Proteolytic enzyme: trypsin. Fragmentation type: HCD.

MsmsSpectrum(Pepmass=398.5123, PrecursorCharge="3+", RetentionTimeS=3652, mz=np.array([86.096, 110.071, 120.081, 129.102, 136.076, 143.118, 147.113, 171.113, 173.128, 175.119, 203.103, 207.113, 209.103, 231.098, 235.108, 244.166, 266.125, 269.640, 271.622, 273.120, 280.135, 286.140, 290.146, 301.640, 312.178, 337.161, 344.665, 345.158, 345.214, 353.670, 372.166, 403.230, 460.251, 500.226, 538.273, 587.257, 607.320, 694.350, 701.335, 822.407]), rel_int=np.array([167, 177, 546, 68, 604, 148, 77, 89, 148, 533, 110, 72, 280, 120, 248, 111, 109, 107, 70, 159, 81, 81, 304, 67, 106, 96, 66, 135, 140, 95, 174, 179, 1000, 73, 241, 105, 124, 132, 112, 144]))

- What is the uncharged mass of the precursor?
  In daltons, 1192.515, from (m/z − 1.00728) × 3.

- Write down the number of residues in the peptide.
  9 residues in total.

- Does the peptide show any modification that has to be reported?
  The answer is no.

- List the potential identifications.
  DFTEYPEHR
Conf.: 0.99
Could also be: none

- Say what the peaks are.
  175.119 (y1), 312.178 (y2), 538.273 (y4), 269.640 (y4^2), 701.335 (y5), 235.108 (a2), 110.071 (imm H), 120.081 (imm F), 136.076 (imm Y)

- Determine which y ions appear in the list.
  y1, y2, y4 and y5.

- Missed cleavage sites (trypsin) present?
  None.

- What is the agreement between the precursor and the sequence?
  The m/z calculates to 398.5122, so the error is +0.1 ppm.